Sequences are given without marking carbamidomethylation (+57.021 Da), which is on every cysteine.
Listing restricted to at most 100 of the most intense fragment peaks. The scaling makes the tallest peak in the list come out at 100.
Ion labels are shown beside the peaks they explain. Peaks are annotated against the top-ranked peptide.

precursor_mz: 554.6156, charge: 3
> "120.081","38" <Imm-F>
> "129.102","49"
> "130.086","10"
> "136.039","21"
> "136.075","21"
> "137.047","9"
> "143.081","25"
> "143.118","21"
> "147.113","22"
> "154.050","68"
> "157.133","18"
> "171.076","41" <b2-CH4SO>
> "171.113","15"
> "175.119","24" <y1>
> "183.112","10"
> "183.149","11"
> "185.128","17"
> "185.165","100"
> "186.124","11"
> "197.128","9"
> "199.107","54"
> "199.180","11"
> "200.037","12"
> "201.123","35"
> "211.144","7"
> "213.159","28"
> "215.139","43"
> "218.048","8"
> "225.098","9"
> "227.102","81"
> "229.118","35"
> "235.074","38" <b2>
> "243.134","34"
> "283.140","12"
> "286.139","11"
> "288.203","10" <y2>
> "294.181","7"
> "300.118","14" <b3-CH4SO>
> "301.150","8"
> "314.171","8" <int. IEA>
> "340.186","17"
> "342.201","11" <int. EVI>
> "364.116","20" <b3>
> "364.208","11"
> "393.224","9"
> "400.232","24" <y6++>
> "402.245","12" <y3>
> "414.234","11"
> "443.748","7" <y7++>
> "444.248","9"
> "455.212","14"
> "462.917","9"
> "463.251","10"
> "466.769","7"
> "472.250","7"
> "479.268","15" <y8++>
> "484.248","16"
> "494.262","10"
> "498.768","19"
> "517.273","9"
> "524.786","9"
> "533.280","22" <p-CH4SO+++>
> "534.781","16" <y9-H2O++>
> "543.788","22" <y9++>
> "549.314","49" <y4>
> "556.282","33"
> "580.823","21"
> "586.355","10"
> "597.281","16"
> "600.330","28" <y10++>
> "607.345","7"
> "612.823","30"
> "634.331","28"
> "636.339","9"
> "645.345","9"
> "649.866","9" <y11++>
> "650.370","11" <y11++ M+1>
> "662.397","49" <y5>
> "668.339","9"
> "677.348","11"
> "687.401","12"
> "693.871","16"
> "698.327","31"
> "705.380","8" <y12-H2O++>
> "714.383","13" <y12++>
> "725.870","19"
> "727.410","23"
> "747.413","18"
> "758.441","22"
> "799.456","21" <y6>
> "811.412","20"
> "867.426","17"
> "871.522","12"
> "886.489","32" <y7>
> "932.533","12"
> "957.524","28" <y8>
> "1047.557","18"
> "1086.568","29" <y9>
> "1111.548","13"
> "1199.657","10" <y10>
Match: SM[Oxidation]EVIEASHLFNLR
Reliability: very high, 99%
Molecular formula: C72H116N20O23S; Bonds covered: 12 of 13; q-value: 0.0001

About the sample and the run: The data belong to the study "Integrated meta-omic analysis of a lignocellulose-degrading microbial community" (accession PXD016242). Experimental condition: organism: SEM1b microbial consortium (Ruminiclostridium thermocellum, Coprothermobacter proteolyticus, Methanothermobacter thermautotrophicus and others); material: cells from culture; medium: spruce cellulose medium; time: 13 h. The proteins were cleaved with trypsin. Run on Q Exactive, fragmented with HCD.